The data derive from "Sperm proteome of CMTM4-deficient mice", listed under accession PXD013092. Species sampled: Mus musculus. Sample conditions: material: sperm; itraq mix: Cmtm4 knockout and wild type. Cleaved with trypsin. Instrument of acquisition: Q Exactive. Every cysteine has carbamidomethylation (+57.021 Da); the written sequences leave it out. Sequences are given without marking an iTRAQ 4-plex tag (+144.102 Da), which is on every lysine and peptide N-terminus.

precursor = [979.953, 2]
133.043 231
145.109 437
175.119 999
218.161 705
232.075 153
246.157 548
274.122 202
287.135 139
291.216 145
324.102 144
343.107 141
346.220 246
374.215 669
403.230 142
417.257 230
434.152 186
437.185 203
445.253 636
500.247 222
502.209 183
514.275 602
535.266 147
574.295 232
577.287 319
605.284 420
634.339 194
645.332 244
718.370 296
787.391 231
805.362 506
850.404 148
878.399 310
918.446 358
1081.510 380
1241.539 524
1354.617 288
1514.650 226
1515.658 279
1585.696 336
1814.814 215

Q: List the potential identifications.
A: TQACLCYICAGNVER, probability 99%

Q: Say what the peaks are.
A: 133.04 (immonium C(cam)), 145.11 (cleaved tag), 175.12 (y1), 218.16 (a1), 232.08 (int(AC)), 246.16 (b1), 274.12 (int(CL)), 287.14 (y2-NH3), 324.10 (int(CY)), 346.22 (a2), 374.22 (b2), 403.23 (y3), 417.26 (a3), 434.15 (int(CLC)), 437.19 (int(LCY)), 445.25 (b3), 500.25 (y4-NH3), 574.30 (y5), 577.29 (a4), 605.28 (b4), 645.33 (y6), 718.37 (b5), 805.36 (y7), 850.40 (a6), 878.40 (b6), 918.45 (y8), 1081.51 (y9), 1241.54 (y10), 1354.62 (y11), 1514.65 (y12), 1515.66 (y12 isotope), 1585.70 (y13)

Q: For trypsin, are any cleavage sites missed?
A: Zero missed sites.